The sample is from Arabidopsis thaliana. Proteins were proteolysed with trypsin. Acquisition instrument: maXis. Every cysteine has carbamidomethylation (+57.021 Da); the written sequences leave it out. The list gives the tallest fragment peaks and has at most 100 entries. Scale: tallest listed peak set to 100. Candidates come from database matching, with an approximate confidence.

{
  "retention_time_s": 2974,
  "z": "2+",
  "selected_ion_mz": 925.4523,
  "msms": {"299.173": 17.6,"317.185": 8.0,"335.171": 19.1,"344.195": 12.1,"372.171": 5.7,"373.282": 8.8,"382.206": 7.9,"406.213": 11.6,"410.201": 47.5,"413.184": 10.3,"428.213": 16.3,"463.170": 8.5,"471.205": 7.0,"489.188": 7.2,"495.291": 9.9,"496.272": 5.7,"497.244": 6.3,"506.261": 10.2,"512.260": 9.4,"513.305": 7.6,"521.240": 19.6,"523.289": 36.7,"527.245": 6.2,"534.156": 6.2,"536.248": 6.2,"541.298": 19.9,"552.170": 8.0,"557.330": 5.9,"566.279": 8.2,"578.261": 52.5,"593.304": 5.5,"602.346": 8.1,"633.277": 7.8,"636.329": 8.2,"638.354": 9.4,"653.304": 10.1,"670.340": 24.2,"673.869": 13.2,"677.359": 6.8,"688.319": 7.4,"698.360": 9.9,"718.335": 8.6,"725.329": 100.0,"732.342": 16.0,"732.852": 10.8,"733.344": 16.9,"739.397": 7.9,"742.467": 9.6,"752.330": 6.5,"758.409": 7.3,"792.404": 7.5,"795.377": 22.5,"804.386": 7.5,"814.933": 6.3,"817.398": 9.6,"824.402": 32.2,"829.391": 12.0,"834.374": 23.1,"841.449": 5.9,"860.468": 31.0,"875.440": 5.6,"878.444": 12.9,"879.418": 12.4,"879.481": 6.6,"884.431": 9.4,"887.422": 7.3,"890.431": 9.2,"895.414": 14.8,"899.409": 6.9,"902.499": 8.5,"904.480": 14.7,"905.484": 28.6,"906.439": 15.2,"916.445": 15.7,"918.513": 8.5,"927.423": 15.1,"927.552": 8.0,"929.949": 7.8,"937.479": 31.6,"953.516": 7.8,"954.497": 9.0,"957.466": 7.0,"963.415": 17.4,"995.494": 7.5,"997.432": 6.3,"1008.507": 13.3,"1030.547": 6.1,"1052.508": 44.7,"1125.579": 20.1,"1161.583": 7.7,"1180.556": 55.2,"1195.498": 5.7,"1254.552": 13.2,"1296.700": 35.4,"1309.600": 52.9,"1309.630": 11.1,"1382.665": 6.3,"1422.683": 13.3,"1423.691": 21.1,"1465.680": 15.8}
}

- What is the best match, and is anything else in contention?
  ELGQLEQDLVFGDAGMK
Confidence in the match: confident
Other contenders: none

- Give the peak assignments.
  internal LGQ = 299.173, y3 = 335.171, y4 = 406.213, b4-18 = 410.201, b4 = 428.213, a5 = 513.305, y5 = 521.240, b5-18 = 523.289, b5 = 541.298, y6 = 578.261, b6-17 = 653.304, b6 = 670.340, y7 = 725.329, y15-18^2 = 795.377, y15^2 = 804.386, y8 = 824.402, b8-18 = 895.414, p-18^2 = 916.445, y9 = 937.479, b9-18 = 1008.507, y10 = 1052.508, b10 = 1125.579, y11 = 1180.556, y12 = 1309.600, y13 = 1422.683, y13 13C = 1423.691